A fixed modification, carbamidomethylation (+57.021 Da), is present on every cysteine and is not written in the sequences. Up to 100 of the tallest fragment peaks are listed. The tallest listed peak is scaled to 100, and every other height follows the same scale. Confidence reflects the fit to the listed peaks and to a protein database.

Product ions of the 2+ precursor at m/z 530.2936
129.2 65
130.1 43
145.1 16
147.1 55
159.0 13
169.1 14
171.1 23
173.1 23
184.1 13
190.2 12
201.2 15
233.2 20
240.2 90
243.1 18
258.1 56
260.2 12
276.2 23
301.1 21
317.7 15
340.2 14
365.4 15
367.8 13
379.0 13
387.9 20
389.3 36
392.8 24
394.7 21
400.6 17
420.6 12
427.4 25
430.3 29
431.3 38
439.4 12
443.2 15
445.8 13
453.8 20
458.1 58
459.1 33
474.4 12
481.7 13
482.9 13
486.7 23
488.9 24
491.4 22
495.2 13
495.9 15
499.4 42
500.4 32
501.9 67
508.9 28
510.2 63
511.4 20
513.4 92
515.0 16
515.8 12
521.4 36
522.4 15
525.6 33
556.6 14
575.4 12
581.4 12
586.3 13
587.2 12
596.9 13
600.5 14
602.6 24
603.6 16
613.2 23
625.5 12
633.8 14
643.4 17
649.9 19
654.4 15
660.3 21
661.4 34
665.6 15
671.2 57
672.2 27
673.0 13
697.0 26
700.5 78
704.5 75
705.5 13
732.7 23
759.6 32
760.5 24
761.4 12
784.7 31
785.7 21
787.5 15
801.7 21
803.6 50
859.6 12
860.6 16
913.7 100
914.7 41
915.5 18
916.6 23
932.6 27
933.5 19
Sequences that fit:
- GSGVVRDIEK (prob. 0.99)
Theoretical neutral mass: 1058.5720 Da
Mass error: +0.6 ppm
Bond coverage: 7 of 9
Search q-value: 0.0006
Neutral mass: 1058.573 Da
Order taken from the database: G3-V4, R6-D7
Fragment ions: 147.1 is y1 | 276.2 is y2 | 389.3 is y3 | 660.3 is y5 | 759.6 is y6 | 501.9 is y9^2 | 145.1 is b2 | 301.1 is b4 | 671.2 is b7 | 784.7 is b8 | 913.7 is b9 | 129.2 is y1-H2O | 184.1 is b3-H2O | 654.4 is b7-NH3 | 521.4 is p-H2O^2 | 672.2 is b7 13C | 914.7 is b9 13C

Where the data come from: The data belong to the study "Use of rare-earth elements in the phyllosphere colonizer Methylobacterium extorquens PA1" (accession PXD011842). The analysed material came from Methylorubrum extorquens PA1. Conditions of this sample: strain: PA1; material: bacterial cells. Digested with trypsin. Instrument = Orbitrap Fusion; fragmentation = HCD. Expect fragment mass errors of up to 0.5 m/z.